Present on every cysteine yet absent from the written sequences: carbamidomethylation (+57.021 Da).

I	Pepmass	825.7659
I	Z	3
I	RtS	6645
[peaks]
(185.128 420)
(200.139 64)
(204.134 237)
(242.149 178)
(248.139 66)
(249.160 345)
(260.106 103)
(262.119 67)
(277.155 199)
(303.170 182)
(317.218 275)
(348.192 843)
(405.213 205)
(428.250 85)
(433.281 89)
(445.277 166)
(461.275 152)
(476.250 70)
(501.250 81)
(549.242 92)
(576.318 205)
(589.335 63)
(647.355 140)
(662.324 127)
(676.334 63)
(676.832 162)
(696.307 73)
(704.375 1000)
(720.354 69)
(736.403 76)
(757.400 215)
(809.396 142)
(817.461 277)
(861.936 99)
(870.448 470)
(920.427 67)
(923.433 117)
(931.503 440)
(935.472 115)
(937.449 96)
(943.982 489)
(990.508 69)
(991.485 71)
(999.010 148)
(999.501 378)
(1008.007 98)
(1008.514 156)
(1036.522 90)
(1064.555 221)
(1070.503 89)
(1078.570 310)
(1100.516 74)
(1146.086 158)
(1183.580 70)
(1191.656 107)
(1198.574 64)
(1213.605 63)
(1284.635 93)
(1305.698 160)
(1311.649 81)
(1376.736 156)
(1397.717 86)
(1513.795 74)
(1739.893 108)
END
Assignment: ALYLQFPEHANLFNIGAMQLGK
Estimated confidence: 99%
Chemical formula: C115H175N29O30S | Measured neutral mass: 2474.276 Da | Order taken from the database: A1-L2, P7-E8, G21-K22
Peak identities: 204.134 is y2; 317.218 is y3; 445.277 is y4; 576.318 is y5; 647.355 is y6; 704.375 is y7; 817.461 is y8; 931.503 is y9; 1078.570 is y10; 1191.656 is y11; 1305.698 is y12; 1376.736 is y13; 1513.795 is y14; 757.400 is y14²⁺; 1739.893 is y16; 870.448 is y16²⁺; 943.982 is y17²⁺; 1008.007 is y18²⁺; 1064.555 is y19²⁺; 1146.086 is y20²⁺; 185.128 is b2; 348.192 is b3; 461.275 is b4; 589.335 is b5; 736.403 is b6; 1284.635 is b11; 1397.717 is b12; 428.250 is y4-NH3; 861.936 is y16-NH3²⁺; 935.472 is y17-NH3²⁺; 999.010 is y18-H2O²⁺; 999.501 is y18-NH3²⁺; 433.281 is a4; 242.149 is internal LQ; 249.160 is internal LY-CO; 260.106 is internal MQ; 262.119 is internal FN; 277.155 is internal LY; 405.213 is internal YLQ; 549.242 is internal PEHAN; 662.324 is internal PEHANL; 1008.514 is y18²⁺ isotope

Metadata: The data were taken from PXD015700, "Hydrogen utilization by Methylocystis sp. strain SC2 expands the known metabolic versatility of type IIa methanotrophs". The sample comes from Methylocystis hydrogenophila. Sample details: strain: SC2; material: cells. Digestion was done with trypsin. Data were collected on Q Exactive.